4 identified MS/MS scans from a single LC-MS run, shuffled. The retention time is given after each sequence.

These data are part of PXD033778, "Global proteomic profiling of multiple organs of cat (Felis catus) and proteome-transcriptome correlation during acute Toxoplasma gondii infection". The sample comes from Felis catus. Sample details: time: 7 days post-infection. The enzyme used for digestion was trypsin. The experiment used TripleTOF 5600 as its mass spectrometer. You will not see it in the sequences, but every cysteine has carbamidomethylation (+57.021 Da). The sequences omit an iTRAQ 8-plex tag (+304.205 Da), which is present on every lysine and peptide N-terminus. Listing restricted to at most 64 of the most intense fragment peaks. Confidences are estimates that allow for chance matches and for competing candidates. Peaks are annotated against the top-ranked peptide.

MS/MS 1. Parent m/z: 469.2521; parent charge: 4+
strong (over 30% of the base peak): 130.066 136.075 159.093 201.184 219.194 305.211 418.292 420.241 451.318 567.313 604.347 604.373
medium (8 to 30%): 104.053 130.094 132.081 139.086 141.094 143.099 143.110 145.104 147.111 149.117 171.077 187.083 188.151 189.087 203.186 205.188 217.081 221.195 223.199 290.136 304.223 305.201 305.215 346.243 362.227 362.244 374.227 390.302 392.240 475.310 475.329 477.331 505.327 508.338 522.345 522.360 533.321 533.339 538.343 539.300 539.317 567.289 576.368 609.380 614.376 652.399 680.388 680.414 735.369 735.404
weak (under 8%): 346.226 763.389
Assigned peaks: 104.05 -> immonium M, 159.09 -> immonium W, 305.20 -> y3 2+, 305.22 -> whole tag, 390.30 -> a1, 418.29 -> b1, 451.32 -> y1, 475.31 -> b2, 505.33 -> y2-NH3, 522.36 -> y2, 576.37 -> a3, 604.37 -> b3, 609.38 -> y3, 735.40 -> b4
Peptide: LGEMWSEQSAK (prob. 85%)
RT: 34.2 min

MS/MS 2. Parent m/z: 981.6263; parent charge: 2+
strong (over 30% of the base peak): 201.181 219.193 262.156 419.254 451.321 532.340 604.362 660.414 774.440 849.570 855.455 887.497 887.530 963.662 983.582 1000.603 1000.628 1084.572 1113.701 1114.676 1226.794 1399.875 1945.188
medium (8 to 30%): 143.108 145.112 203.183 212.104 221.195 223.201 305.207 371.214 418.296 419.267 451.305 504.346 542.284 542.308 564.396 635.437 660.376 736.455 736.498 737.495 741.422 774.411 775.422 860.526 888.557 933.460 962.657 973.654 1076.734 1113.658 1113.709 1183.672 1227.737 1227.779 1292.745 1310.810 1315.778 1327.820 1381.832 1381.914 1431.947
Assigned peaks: 419.25 -> b1, 451.32 -> y1, 504.35 -> a2, 532.34 -> b2, 564.40 -> y2, 635.44 -> y3, 736.50 -> y4, 774.44 -> b4, 849.57 -> y5, 887.53 -> b5, 962.66 -> y6, 983.58 -> b6-NH3, 1000.60 -> b6, 1113.70 -> b7, 1226.79 -> b8, 1310.81 -> b9-NH3, 1327.82 -> b9, 1381.83 -> b10-NH3
Peptide: NLQNLLILTAIK (prob. 99%)
RT: 50.2 min

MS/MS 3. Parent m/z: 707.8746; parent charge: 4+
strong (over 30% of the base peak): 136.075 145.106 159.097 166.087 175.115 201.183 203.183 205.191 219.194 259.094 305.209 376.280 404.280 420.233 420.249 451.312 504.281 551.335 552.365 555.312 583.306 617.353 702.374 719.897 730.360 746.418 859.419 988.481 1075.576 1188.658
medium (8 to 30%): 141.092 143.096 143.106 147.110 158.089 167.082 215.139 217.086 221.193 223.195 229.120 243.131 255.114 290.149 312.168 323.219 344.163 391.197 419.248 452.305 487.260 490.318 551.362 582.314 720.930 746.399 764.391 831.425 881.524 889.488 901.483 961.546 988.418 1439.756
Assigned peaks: 136.08 -> immonium Y, 290.15 -> y2, 391.20 -> y3, 420.23 -> b1, 487.26 -> y4-NH3, 504.28 -> y4, 555.31 -> a2, 583.31 -> b2, 617.35 -> y5, 702.37 -> a3, 730.36 -> b3, 746.40 -> y6, 831.43 -> a4, 859.42 -> b4, 988.48 -> b5, 1075.58 -> y9, 1188.66 -> y10
Peptide: DYFEEYGKIDTIEIITDR (prob. 99%)
RT: 45.8 min

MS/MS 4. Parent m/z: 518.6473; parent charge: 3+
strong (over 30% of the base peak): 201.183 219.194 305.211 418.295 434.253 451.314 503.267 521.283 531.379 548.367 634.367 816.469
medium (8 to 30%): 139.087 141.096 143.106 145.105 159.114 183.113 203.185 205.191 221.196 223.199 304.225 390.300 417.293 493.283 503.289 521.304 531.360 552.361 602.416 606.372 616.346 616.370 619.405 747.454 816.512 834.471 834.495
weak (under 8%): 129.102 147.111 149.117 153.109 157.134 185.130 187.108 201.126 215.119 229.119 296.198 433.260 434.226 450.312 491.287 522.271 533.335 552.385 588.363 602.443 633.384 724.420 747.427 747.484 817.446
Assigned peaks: 305.21 -> whole tag, 390.30 -> a1, 418.30 -> b1, 451.31 -> y1, 531.38 -> b2, 552.36 -> y2, 602.42 -> b3, 724.42 -> y4
Peptide: IIALDGDTK (prob. 99%)
RT: 31.8 min